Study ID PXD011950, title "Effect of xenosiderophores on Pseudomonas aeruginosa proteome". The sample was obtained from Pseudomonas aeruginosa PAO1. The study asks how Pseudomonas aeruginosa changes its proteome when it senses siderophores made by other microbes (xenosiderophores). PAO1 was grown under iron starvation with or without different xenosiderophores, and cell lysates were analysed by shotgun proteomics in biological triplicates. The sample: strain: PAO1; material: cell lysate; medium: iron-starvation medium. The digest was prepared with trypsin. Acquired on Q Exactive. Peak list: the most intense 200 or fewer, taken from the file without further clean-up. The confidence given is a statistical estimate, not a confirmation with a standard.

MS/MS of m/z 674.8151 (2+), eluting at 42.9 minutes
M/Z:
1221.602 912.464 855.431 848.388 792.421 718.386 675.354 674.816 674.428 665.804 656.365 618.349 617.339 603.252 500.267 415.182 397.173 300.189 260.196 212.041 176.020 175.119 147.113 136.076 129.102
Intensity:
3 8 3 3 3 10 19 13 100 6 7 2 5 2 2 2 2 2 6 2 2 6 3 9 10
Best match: GDYTGHTSGLGQR
Est. probability: 90%
Theoretical neutral mass: 1347.6167 Da; Taxon: Pseudomonas aeruginosa; Precursor neutral mass: 1347.616 Da; Stretches of unproven order: G1-T4, G5-H6, S8-Q12
Matched peaks: 136.076 -> imm Y; 175.119 -> y1; 617.339 -> y6; 674.816 -> p 2+; 718.386 -> y7; 912.464 -> y9